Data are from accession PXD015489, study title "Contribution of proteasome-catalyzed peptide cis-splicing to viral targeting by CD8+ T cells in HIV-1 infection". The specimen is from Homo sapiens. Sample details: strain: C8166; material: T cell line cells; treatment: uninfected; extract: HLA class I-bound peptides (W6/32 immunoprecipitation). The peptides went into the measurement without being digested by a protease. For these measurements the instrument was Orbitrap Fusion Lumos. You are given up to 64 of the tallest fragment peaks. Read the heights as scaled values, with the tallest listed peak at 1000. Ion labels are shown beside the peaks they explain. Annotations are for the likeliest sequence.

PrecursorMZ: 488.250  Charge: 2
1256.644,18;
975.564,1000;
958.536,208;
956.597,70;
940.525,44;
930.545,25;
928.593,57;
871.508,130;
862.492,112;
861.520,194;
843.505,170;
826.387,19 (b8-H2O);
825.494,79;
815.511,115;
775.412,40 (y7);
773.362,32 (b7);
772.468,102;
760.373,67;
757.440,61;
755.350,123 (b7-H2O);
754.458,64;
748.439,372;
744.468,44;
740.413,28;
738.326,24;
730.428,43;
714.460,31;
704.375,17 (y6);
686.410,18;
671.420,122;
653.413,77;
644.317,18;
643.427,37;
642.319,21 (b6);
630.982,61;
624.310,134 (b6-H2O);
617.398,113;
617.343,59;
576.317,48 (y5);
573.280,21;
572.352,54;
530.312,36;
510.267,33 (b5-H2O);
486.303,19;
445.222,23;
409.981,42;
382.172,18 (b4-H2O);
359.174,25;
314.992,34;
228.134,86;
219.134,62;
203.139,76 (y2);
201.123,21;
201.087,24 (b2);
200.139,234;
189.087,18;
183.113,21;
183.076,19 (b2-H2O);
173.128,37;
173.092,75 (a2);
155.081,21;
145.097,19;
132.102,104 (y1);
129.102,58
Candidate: EAAQKNMAL
Confidence: 99%
Chemical formula: C40H70N12O14S | Explained intensity: 15% | Bond coverage: 6 of 8 | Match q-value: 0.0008 | From protein: Myosin-9 (MYH9, P35579) | Residues: 1095-1103 | Organism: Homo sapiens | Measured neutral mass: 974.485 Da
Probable second peptide in the scan: NLMKKAASI/2 at m/z 488.29, with 219.134 y2 | 228.134 b2 | 359.174 b3 | 617.398 y6 | 748.439 y7 | 757.440 b7 | 861.520 y8